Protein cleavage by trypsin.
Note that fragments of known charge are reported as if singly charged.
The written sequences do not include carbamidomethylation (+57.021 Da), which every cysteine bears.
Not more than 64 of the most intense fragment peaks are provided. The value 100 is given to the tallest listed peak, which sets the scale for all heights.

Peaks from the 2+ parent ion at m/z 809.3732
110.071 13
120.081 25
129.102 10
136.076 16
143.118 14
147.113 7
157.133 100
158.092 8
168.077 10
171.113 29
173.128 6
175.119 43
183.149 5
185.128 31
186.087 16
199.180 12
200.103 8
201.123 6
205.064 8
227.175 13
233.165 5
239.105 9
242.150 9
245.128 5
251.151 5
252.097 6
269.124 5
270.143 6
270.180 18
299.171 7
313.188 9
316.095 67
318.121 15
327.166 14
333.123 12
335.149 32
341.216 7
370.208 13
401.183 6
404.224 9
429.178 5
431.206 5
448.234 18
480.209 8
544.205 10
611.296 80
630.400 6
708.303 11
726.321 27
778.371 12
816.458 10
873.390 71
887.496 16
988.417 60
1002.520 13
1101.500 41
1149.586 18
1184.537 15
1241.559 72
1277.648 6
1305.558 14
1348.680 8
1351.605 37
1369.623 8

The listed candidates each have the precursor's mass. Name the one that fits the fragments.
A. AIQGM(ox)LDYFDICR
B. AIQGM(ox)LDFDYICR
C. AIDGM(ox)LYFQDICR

AIQGM(ox)LDFDYICR (B).

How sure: 99%
Fragment assignments:
175.12,y(1)
335.15,y(2)
448.23,y(3)
611.30,y(4)
726.32,y(5)
873.39,y(6)
988.42,y(7)
1101.50,y(8)
1305.56,y(10)
185.13,b(2)
313.19,b(3)
370.21,b(4)
158.09,y(1)-NH3
318.12,y(2)-NH3
431.21,y(3)-NH3
1184.54,y(9)-CH4SO
1241.56,y(10)-CH4SO
1369.62,y(11)-CH4SO
157.13,a(2)
186.09,internal QG
205.06,internal GM(ox)
242.15,internal IQ
299.17,internal IQG
333.12,internal QGM(ox)
120.08,F immonium
136.08,Y immonium